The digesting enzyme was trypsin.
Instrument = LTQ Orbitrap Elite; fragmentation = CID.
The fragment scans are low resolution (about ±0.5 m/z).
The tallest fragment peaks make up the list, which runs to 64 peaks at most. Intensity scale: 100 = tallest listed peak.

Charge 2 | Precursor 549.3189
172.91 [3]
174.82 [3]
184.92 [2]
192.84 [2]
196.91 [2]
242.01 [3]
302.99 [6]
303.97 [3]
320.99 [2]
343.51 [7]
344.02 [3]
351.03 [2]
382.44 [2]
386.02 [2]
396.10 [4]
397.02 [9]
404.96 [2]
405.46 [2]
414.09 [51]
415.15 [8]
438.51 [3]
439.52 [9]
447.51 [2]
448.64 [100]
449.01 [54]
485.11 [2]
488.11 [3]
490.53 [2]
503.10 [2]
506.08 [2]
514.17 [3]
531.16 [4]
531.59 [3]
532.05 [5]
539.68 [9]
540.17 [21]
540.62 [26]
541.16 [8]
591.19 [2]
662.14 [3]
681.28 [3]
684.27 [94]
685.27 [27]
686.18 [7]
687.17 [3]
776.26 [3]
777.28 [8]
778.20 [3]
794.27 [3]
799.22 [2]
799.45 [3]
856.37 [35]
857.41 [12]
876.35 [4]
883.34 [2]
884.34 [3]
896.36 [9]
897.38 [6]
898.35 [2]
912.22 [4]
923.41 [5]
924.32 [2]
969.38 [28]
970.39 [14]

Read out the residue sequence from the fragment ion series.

The precursor appears at m/z 549.3189 with charge 2+; its neutral mass is 1096.623 Da.

y series | from C-terminus | start H2O + H+ (19.018):
y ion 488.11: +469.09 = an unresolved gap
y ion 684.27: +196.16 = a gap, perhaps P + V
y ion 799.45: +115.18 = D
y ion 856.37: +56.92 = G
y ion 969.38: +113.01 = L/I
MH+ minus the last y ion: 128.25 = K/Q

Beginning at a proton (1.007), read the b ions from the N-terminus:
b2 242.01: +241.00 = a gap, perhaps K/Q + L/I
b4 414.09: +172.08 = a gap, perhaps A + T, or D + G
b ion 681.28: +267.19 = an unresolved gap
b ion 794.27: +112.99 = L/I
b ion 923.41: +129.14 = E
The last b ion falls 156.21 short of MH+ minus water, which corresponds to R

Joining the ladders at b 681.28 and y 488.11: 70.75 = A

The steps fix (K/Q)LGD[gap 196.16]ALER, where a mass stands for residues that they leave open. L is written for L/I.

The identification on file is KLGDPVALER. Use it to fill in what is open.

196.16: PV, 196.121 by calculation
Its calculated mass is 1096.624 Da, and the precursor gives 1096.623.

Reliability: secure, 99%
Fragment ions: 242.01 [b2] | 396.10 [b4-H2O] | 397.02 [b4-NH3] | 414.09 [b4] | 415.15 [b4 isotope] | 488.11 [y4] | 540.17 [parent-H2O^2+] | 681.28 [b7] | 684.27 [y6] | 685.27 [y6 isotope] | 776.26 [b8-H2O] | 777.28 [b8-NH3] | 778.20 [b8-NH3 isotope] | 794.27 [b8] | 799.45 [y7] | 856.37 [y8] | 857.41 [y8 isotope] | 923.41 [b9] | 924.32 [b9 isotope] | 969.38 [y9] | 970.39 [y9 isotope]